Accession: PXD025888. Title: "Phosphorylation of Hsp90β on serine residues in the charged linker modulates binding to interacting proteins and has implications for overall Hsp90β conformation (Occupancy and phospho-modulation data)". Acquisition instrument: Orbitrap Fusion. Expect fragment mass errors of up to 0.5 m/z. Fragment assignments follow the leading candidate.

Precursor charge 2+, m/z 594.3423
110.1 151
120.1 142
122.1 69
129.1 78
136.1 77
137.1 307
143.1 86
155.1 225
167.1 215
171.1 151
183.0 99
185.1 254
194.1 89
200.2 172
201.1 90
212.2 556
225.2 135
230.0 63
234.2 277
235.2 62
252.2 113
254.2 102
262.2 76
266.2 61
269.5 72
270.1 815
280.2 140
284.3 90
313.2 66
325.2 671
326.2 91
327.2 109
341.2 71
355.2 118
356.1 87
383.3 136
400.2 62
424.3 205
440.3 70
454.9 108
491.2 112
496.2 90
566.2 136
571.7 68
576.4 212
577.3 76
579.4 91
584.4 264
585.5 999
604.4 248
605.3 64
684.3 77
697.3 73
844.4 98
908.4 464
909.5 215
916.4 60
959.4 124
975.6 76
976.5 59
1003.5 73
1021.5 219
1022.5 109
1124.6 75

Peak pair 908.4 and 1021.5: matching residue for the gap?
Subtraction gives 113.1, which matches the residue mass of leucine or isoleucine (L/I) (113.1).

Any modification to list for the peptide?
Yes, the peptide has a heavy SILAC label on R1 and a heavy SILAC label on R10.

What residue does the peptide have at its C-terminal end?
Residue: arginine (R).

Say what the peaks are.
167.1 is y1-H2O, 185.1 is y1, 252.2 is a2, 254.2 is y2-H2O, 262.2 is b2-H2O, 280.2 is b2, 383.3 is y3-NH3, 400.2 is y3, 454.9 is y8++, 491.2 is b4, 566.2 is y5-H2O, 576.4 is a5, 585.5 is precursor-H2O++, 604.4 is b5, 605.3 is b5 iso1, 684.3 is b6-NH3, 697.3 is y6, 908.4 is y8, 909.5 is y8 iso1, 916.4 is b8, 975.6 is a9, 1021.5 is y9, 1022.5 is y9 iso1

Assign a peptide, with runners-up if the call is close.
R[Label:13C(6)15N(4)]LPNLPSQSR[Label:13C(6)15N(4)], probability 99%

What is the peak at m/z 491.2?
m/z 491.2 is due to b4, that is, the first 4 residues (RLPN), charge 1+.

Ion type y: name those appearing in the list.
y1, y3, y6, y8 and y9.